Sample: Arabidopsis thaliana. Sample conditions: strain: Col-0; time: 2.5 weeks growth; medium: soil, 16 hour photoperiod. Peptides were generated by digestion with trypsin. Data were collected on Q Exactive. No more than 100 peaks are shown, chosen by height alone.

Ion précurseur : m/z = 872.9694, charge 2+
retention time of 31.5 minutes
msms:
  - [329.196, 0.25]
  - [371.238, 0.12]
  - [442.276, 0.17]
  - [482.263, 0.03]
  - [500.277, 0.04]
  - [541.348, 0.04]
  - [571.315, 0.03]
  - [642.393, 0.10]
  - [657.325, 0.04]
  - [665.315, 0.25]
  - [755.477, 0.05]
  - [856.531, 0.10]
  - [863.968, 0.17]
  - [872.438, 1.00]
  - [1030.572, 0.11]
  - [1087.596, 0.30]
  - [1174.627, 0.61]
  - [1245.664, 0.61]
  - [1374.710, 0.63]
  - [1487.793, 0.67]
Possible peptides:
  EKLEASGC(+71.04)TLTVLPGR (confidence 90%)
Modifications: propionamide on C8
Molecular formula: C74H129N21O25S
Theoretical neutral mass: 1743.9189 Da
Error: +3.1 ppm
Bonds covered: 12 of 15
Residues whose order the peaks leave open: E1-K2, P14-R16
Marked peaks: 329.196 y3, 442.276 y4, 482.263 b4-H2O, 500.277 b4, 541.348 y5, 571.315 b5, 642.393 y6, 755.477 y7, 856.531 y8, 863.968 parent-H2O++, 1030.572 y9, 1087.596 y10, 1174.627 y11, 1245.664 y12, 1374.710 y13, 1487.793 y14